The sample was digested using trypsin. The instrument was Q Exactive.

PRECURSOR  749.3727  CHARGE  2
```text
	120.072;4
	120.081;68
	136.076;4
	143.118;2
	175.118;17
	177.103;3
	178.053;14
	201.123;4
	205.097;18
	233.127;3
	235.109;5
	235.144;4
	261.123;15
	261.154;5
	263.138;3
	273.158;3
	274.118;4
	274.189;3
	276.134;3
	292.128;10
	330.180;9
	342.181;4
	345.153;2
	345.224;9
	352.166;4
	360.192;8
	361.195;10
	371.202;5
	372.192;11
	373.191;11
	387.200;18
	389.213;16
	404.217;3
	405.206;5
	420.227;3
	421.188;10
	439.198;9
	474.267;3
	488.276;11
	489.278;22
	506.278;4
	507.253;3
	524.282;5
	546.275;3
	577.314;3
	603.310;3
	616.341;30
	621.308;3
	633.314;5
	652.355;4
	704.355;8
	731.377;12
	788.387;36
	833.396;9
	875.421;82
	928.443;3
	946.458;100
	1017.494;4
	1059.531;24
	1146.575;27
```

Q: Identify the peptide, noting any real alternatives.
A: FGFSLASGDAAEAVR [very strong, 99%]

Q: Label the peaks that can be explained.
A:
m/z 120.081: imm. F
m/z 175.118: y1
m/z 177.103: a2
m/z 201.123: internal-SL
m/z 205.097: b2
m/z 235.109: internal-FS
m/z 274.118: internal-GFS-H2O
m/z 274.189: y2
m/z 292.128: internal-GFS
m/z 345.224: y3
m/z 352.166: b3
m/z 421.188: b4-H2O
m/z 439.198: b4
m/z 474.267: y4
m/z 616.341: y6
m/z 788.387: y8
m/z 875.421: y9
m/z 928.443: y10-H2O
m/z 946.458: y10
m/z 1146.575: y12

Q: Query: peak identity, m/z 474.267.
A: The peak at m/z 474.267 comes from y4, that is, the last 4 residues (EAVR), charge 1+.

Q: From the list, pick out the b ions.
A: b2, b3 and b4.

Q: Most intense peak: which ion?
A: Ion y10 is the peak at m/z 946.458: the last 10 residues (ASGDAAEAVR), charge 1+.

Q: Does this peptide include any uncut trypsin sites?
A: No site was missed.